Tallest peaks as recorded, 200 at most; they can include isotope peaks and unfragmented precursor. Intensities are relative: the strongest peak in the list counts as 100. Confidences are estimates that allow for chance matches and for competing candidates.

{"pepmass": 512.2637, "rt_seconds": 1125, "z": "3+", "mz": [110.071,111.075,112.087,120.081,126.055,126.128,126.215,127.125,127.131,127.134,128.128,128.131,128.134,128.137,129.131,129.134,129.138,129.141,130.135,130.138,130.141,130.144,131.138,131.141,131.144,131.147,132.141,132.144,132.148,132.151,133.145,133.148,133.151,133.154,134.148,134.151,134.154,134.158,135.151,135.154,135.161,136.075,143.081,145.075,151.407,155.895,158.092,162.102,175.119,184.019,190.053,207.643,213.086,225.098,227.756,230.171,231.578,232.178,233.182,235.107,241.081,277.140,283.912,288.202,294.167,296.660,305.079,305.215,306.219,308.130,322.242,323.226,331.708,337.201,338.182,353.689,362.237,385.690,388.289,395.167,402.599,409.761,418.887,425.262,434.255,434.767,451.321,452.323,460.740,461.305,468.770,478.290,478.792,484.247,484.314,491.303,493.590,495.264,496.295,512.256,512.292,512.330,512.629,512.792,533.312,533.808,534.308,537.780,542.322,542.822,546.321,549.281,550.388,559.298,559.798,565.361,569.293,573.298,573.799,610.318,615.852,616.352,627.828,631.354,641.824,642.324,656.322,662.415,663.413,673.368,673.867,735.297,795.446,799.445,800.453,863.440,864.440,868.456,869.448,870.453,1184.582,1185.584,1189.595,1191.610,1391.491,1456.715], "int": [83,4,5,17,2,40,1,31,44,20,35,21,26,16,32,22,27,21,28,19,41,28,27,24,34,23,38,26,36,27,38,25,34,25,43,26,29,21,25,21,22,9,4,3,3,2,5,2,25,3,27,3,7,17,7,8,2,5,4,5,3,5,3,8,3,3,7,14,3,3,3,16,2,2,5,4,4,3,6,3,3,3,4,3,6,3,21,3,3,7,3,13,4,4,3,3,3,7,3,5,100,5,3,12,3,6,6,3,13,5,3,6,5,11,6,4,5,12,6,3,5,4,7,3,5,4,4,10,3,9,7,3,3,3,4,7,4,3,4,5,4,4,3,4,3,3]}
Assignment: [Acetyl]-M[Oxidation]DFQHRPGGK[TMTpro] [0.99]
Modified residues: acetylation on the N-terminus, oxidation on M1 and a TMTpro tag on K10
Chemical formula: C60[13C]7H104N18[15N]2O19S
Monoisotopic mass: 1533.7683 Da
Error: +0.6 ppm
Matched intensity: 72%
Cleavages seen: 8 of 9
Residues whose order the peaks leave open: none
Explained peaks: 110.071 is Imm-H | 111.075 is Imm-H iso1 | 112.087 is Imm-R-NH3 | 120.081 is Imm-F | 126.128 is reporter ion | 127.125 is reporter ion | 127.131 is reporter ion | 127.134 is reporter ion | 128.128 is reporter ion | 128.131 is reporter ion | 128.134 is reporter ion | 128.137 is reporter ion | 129.131 is reporter ion | 129.134 is reporter ion | 129.138 is reporter ion | 129.141 is reporter ion | 130.135 is reporter ion | 130.138 is reporter ion | 130.141 is reporter ion | 130.144 is reporter ion | 131.138 is reporter ion | 131.141 is reporter ion | 131.144 is reporter ion | 131.147 is reporter ion | 132.141 is reporter ion | 132.144 is reporter ion | 132.148 is reporter ion | 132.151 is reporter ion | 133.145 is reporter ion | 133.148 is reporter ion | 133.151 is reporter ion | 133.154 is reporter ion | 134.148 is reporter ion | 134.151 is reporter ion | 134.154 is reporter ion | 134.158 is reporter ion | 135.151 is reporter ion | 135.154 is reporter ion | 135.161 is reporter ion | 190.053 is b1 | 241.081 is b2-CH4SO | 305.079 is b2 | 305.215 is whole tag | 306.219 is whole tag iso1 | 331.708 is y4++ | 409.761 is y5++ | 451.321 is y1 | 452.323 is y1 iso1 | 478.290 is y6++ | 478.792 is y6++ iso1 | 533.808 is y7-NH3++ | 534.308 is y7-NH3++ iso1 | 542.322 is y7++ | 542.822 is y7++ iso1 | 565.361 is y3 | 569.293 is int(FQHR) | 615.852 is y8++ | 616.352 is y8++ iso1 | 662.415 is y4 | 663.413 is y4 iso1 | 673.368 is y9++ | 673.867 is y9++ iso1

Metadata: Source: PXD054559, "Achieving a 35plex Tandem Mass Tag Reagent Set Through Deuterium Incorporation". This one is from Homo sapiens. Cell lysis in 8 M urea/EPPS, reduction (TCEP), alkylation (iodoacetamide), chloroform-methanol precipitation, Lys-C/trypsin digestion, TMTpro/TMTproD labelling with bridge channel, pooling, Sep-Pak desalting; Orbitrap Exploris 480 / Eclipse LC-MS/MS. Conditions of this sample: material: cells. Protease for the digest: trypsin. Spectra were acquired by HCD fragmentation.